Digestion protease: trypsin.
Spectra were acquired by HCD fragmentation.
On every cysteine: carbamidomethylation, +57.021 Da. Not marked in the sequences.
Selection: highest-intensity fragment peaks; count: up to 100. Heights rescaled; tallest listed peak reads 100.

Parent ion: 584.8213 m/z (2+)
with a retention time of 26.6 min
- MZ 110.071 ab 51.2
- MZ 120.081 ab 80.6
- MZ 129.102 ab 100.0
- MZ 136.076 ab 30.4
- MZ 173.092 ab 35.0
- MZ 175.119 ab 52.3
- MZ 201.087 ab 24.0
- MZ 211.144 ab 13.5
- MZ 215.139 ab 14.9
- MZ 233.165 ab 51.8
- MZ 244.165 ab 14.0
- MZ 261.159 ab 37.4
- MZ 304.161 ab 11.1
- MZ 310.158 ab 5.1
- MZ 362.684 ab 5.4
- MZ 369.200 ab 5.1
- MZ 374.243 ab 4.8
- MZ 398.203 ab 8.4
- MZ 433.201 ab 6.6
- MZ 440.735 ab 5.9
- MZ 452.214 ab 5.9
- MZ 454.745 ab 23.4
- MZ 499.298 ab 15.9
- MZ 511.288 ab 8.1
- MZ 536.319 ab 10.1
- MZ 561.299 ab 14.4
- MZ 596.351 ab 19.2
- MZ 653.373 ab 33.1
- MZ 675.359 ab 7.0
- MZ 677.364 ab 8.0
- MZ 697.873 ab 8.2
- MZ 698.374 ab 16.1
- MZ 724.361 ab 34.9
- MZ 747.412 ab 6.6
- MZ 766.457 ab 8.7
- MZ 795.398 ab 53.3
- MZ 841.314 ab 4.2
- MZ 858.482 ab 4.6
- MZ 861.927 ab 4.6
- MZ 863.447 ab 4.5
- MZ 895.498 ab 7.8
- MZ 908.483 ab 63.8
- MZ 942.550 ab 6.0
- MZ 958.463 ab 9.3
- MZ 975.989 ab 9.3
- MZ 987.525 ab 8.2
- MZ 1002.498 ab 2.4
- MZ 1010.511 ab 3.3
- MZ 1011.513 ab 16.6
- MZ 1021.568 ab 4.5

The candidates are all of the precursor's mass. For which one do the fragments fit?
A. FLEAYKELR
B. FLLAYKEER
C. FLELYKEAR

Answer: B, FLLAYKEER.

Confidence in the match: very high
Peaks accounted for: imm. F (120.081); imm. Y (136.076); y1 (175.119); a2 (233.165); b2 (261.159); y2 (304.161); y5++ (362.684); b3 (374.243); y6++ (398.203); y3 (433.201); y7++ (454.745); y8++ (511.288); y4 (561.299); y5 (724.361); y6 (795.398); y7 (908.483); y8 (1021.568)